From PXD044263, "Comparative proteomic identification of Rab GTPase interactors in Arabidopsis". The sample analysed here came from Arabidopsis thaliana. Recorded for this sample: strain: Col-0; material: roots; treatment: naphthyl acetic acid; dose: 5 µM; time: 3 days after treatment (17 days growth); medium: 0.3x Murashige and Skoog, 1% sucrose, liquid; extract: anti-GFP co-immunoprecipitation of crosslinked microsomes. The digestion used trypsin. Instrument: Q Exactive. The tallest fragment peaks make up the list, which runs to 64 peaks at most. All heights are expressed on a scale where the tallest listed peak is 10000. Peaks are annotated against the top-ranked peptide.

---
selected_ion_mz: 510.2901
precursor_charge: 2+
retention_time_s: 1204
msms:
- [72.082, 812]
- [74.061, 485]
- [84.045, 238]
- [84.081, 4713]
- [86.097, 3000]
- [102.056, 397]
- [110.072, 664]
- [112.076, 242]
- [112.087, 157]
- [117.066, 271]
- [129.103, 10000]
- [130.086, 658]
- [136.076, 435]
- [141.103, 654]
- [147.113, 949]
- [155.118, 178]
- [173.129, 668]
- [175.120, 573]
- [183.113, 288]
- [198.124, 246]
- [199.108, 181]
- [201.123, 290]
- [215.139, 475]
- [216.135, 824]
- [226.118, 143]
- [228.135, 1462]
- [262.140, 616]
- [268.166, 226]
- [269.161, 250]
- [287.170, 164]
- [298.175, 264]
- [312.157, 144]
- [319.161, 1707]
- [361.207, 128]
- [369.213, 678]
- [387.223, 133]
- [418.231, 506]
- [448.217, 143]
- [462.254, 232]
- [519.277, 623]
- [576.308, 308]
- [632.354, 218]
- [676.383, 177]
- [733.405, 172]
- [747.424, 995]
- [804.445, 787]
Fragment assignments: 147.113: y1, 319.161: y2, 418.231: y3, 519.277: y4, 632.354: y5, 733.405: y6, 804.445: y7, 216.135: b2, 287.170: b3, 129.103: y1-18, 130.086: y1-17, 198.124: b2-18, 199.108: b2-17, 269.161: b3-18, 387.223: internal-ATLT, 72.082: imm. V, 74.061: imm. T, 84.081: imm. K-17, 86.097: imm. L/I
Proposed sequence: SKATLTVD(cam)K [moderate, 75%]
Neutral mass: 1018.566 Da